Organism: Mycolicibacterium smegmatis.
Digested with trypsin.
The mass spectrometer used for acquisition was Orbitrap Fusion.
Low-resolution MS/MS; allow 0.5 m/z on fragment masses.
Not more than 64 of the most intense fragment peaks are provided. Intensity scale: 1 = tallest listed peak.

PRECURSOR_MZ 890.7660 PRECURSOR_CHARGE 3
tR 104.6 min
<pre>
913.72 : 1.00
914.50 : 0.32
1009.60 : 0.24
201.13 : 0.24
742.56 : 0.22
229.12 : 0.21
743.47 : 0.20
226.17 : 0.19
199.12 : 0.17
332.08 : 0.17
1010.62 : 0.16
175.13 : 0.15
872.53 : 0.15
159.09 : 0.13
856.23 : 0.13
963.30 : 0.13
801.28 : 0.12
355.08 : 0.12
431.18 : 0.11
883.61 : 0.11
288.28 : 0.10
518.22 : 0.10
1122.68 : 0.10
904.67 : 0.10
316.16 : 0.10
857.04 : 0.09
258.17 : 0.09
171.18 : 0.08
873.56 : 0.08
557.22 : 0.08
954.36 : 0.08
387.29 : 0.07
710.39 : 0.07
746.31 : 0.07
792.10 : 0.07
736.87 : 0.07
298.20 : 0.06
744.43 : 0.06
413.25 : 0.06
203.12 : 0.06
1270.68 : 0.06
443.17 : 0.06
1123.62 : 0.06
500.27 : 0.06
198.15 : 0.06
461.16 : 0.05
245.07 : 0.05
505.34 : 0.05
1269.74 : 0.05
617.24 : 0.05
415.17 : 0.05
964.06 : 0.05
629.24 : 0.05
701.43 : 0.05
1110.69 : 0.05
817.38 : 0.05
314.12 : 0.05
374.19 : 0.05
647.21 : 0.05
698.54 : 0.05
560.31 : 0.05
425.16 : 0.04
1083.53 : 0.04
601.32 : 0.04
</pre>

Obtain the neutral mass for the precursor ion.
2669.276 Da; that is (m/z − 1.00728) times 3.

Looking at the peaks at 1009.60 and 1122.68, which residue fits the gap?
Here the gap is 113.08, a match for leucine or isoleucine (L/I) with its residue mass of 113.08.

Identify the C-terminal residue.
R = arginine.

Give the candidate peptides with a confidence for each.
VESDEWVPQESDFLHEGWLVLR - 0.99

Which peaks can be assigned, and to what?
  175.13 y1
  288.28 y2
  387.29 y3
  500.27 y4
  743.47 y6
  872.53 y7
  1009.60 y8
  505.34 y8++
  1122.68 y9
  1269.74 y10
  736.87 y12++
  801.28 y13++
  913.72 y15++
  963.30 y16++
  229.12 b2
  316.16 b3
  431.18 b4
  560.31 b5
  746.31 b6
  701.43 b12++
  904.67 y15-H2O++
  298.20 b3-H2O
  413.25 b4-H2O
  201.13 a2
  817.38 a7
  159.09 immonium W
  744.43 y6 isotope
  873.56 y7 isotope
  1010.62 y8 isotope
  1123.62 y9 isotope

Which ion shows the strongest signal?
Ion: y15++. m/z: 913.72. Corresponds to the last 15 residues (PQESDFLHEGWLVLR), charge 2+.

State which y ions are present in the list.
y1, y2, y3, y4, y6, y7, y8, y9, y10, y12, y13, y15 and y16.

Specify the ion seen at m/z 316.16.
Ion b3 is the peak at m/z 316.16: the first 3 residues (VES), charge 1+.